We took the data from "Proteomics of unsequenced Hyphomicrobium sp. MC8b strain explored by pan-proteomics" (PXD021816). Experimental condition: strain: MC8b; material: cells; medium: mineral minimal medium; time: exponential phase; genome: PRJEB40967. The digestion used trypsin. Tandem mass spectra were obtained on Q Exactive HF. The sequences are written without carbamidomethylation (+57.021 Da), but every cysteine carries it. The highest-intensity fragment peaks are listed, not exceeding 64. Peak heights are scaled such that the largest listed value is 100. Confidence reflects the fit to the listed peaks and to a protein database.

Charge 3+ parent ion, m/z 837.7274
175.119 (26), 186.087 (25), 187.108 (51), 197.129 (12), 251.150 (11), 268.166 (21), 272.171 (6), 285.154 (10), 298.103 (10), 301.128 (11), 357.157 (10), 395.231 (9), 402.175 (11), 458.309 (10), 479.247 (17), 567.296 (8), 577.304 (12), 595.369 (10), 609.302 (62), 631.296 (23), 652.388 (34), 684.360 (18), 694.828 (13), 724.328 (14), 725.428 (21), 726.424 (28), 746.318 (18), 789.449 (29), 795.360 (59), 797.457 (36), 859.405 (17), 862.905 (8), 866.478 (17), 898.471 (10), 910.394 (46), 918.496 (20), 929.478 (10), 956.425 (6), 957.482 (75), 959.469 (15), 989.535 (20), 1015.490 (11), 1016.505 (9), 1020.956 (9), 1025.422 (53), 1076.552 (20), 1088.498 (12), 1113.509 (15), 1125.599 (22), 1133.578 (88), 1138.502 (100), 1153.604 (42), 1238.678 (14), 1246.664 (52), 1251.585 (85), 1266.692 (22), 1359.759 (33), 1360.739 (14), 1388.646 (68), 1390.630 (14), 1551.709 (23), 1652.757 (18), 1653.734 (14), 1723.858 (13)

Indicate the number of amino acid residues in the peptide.
Residues: 23.

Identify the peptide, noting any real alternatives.
VTIGQDGTSTYHLLDDADTTMTR [confident, 99%]

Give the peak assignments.
| m/z | ion |
|---|---|
| 175.119 | y1 |
| 402.175 | int. TYH |
| 609.302 | y5 |
| 694.828 | y12 2+ |
| 724.328 | y6 |
| 795.360 | y7 |
| 910.394 | y8 |
| 1025.422 | y9 |
| 1138.502 | y10 |
| 1251.585 | y11 |
| 1388.646 | y12 |
| 1551.709 | y13 |
| 1652.757 | y14 |
Looks chimeric with: ELRDGLICPVLIGSAEHGHGILR, 3+, precursor 838.12. Ions: y4 458.309, y5 595.369, y6 652.388, y7 789.449, b8 957.482, y10 1076.552, y11 1133.578, b10 1153.604, y12 1246.664, b11 1266.692